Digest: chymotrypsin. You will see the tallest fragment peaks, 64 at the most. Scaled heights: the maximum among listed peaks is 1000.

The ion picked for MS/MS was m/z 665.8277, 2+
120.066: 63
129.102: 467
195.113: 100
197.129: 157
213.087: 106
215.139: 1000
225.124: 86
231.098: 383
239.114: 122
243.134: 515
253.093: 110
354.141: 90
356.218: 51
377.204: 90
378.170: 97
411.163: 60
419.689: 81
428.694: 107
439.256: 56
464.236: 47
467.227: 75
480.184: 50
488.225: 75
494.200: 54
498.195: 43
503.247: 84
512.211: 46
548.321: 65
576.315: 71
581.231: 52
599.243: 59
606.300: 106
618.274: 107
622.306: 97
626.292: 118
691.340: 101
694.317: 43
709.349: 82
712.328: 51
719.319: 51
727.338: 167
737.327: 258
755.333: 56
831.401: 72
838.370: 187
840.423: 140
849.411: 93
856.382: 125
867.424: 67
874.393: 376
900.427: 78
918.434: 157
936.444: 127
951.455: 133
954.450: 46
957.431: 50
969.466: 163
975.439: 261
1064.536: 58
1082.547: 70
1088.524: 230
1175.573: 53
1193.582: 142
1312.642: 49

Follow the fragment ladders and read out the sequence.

The 2+ precursor at m/z 665.8277 corresponds to a neutral mass of 1329.641 Da.

Reading the y ions from the C-terminus, with water plus a proton (19.018) as the start:
y1 120.066: +101.048 = T
y3 377.204: +257.138 = a gap (could be E + K, or R + T, in either order)
y4 464.236: +87.032 = S
y6 622.306: +158.070 = a gap (could be A + S, or G + T, in either order)
y7 737.327: +115.021 = D
y8 874.393: +137.066 = H
y9 975.439: +101.046 = T
y10 1088.524: +113.085 = L/I
From the final y ion to the whole peptide (MH+): 242.12 = a gap (could be E + L/I, or K + N, in either order)

b series read N-terminus first; origin at a proton (1.007):
b2 243.134: +242.127 = a gap (could be E + L/I, or K + N, in either order)
b3 356.218: +113.084 = L/I
b(n) 709.349: +353.131 = an open gap
b(n) 867.424: +158.075 = a gap (could be A + S, or G + T, in either order)
b(n) 954.450: +87.026 = S
b(n) 1082.547: +128.097 = K
Beyond the last b ion, up to the whole peptide (MH+, less water): 230.09 = a gap (could be E + T, or M + V, in either order)

From b 1082.547, y 120.066 and the neutral mass: 129.04 = E

Partial sequence: [242.127 Da]LTHD[158.075 Da]SKET. L is written for L/I.

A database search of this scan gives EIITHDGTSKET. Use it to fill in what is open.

EI weighs 242.127, for the gap of 242.127.
GT weighs 158.069, for the gap of 158.075.
The whole peptide comes to 1329.641 Da, against 1329.641 measured.

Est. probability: 99%
Peaks accounted for:
y1: 120.066
a2: 215.139
b2-18: 225.124
y2-18: 231.098
internal TH: 239.114
b2: 243.134
internal HD: 253.093
internal THD: 354.141
b3: 356.218
y3: 377.204
internal THDG: 411.163
y8-18(2+): 428.694
b4-18: 439.256
y4: 464.236
internal ITHD: 467.227
y9(2+): 488.225
b5-18: 576.315
b11(2+): 606.300
y6: 622.306
b6-18: 691.340
b6: 709.349
y7-18: 719.319
y7: 737.327
b8-18: 849.411
y8-18: 856.382
b8: 867.424
y8: 874.393
b9-18: 936.444
b9: 954.450
y9-18: 957.431
y9: 975.439
b10-18: 1064.536
b10: 1082.547
y10: 1088.524
b11-18: 1193.582